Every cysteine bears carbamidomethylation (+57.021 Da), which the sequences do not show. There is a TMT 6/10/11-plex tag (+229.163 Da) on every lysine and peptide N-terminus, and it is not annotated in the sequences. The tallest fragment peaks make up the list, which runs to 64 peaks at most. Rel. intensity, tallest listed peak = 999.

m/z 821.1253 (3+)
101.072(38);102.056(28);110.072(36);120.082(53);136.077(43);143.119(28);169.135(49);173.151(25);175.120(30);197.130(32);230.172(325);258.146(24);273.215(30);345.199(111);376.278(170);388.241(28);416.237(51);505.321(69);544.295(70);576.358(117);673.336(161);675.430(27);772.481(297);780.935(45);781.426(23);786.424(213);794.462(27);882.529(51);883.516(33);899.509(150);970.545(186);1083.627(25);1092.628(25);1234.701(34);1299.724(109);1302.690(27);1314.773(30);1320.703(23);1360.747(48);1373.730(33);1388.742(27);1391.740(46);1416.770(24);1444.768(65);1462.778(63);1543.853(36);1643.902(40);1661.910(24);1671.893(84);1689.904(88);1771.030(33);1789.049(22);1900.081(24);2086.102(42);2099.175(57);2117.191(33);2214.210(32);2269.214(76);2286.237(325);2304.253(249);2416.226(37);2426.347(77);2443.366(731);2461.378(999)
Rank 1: unknown

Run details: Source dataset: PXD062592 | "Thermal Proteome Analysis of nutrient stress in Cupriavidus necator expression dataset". The sample under study is from Cupriavidus necator H16. Recorded for this sample: strain: H16; material: cells. The protease here was trypsin. Which instrument? Q Exactive. Multiply charged fragments may be listed at their singly charged m/z, since the data were charge-deconvoluted.